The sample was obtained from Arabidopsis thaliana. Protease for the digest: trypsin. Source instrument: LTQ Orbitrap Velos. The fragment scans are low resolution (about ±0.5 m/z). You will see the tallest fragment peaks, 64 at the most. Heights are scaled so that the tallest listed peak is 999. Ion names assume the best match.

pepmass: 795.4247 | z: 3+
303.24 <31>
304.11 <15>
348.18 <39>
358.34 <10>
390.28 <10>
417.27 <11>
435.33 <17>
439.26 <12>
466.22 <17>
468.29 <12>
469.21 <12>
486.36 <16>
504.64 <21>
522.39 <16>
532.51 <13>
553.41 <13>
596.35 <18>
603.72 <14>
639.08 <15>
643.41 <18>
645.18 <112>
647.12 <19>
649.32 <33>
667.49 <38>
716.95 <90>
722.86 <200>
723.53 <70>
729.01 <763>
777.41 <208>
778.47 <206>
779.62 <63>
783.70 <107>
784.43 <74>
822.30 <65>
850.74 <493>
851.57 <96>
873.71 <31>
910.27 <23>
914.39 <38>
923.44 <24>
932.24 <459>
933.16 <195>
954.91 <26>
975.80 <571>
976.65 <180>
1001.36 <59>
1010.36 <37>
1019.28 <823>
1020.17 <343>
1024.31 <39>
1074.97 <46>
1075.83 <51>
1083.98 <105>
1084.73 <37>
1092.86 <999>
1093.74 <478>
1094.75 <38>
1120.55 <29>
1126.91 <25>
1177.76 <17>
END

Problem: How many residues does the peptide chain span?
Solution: The peptide is 22 residues long.

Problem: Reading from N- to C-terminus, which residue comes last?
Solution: Lysine, symbol K.

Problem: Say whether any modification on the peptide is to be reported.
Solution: No.

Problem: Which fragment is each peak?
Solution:
ion	m/z
y8	873.71
y15^2	822.30
y16^2	850.74
y17^2	932.24
y18^2	975.80
y19^2	1019.28
y20^2	1092.86
y20^3	729.01
b3	348.18
y20-18^3	722.86
y18-17^3 or y18-18^3	645.18
y20-18^2 or y20-17^2	1083.98

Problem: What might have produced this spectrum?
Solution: SLFSSYGDLEEAIVILDKVTGK
Est. probability: 0.99

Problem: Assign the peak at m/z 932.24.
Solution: What appears at m/z 932.24 is y17^2, namely the last 17 residues (YGDLEEAIVILDKVTGK), charge 2+.

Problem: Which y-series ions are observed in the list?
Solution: y8, y15, y16, y17, y18, y19 and y20.

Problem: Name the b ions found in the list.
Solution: b3.